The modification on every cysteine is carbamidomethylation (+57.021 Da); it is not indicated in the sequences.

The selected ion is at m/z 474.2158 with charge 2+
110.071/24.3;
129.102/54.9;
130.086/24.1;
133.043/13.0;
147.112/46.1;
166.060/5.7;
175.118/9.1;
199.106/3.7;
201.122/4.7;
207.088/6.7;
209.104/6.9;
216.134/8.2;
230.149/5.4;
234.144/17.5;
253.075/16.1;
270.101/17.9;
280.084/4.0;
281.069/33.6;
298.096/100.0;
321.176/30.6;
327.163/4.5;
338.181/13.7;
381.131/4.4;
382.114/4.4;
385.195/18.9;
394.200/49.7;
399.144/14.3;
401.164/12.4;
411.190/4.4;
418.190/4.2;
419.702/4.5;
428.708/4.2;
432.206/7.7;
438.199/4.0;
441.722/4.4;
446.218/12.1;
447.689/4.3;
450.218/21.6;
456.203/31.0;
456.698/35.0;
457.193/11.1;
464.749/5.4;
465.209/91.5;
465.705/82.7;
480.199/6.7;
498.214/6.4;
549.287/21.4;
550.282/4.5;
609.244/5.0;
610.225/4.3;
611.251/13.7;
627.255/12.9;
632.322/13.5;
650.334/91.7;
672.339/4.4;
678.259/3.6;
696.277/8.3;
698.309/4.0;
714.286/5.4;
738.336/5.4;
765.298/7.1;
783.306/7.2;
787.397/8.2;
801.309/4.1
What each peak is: 147.11 -> y1+ +K; 234.14 -> y2+ +S; 321.18 -> y3+ +S; 450.22 -> y4+ +E; 549.29 -> y5+ +V; 650.33 -> y6+ +T; 787.40 -> y7+ +H; 394.20 -> y7++; 298.10 -> b2+ +CH; 399.14 -> b3+ +T; 498.21 -> b4+ +V; 627.26 -> b5+ +E; 714.29 -> b6+ +S; 401.16 -> b7++ +S; 129.10 -> y1-H2O+; 130.09 -> y1-NH3+; 216.13 -> y2-H2O+; 432.21 -> y4-H2O+; 632.32 -> y6-H2O+; 385.20 -> y7-H2O++; 280.08 -> b2-H2O+; 381.13 -> b3-H2O+; 480.20 -> b4-H2O+; 609.24 -> b5-H2O+; 696.28 -> b6-H2O+; 783.31 -> b7-H2O+; 133.04 -> a1+; 270.10 -> a2+; 465.21 -> p-H2O++; 465.71 -> p-NH3++; 201.12 -> internal TV; 338.18 -> internal HTV; 110.07 -> imm(H)
Suggested sequence: CHTVESSK
Posterior probability: 99%
Formula: C37H62N12O15S
Calculated monoisotopic mass: 946.4178 Da
Protein match: Motile sperm domain-containing protein 2 (MOSPD2, Q8NHP6)
Residues: 442-449
Residues the ladder does not order: none

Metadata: The sample was prepared from Homo sapiens. Recorded for this sample: material: cell line; strain: 59M. The protease here was trypsin. Fragmentation | HCD.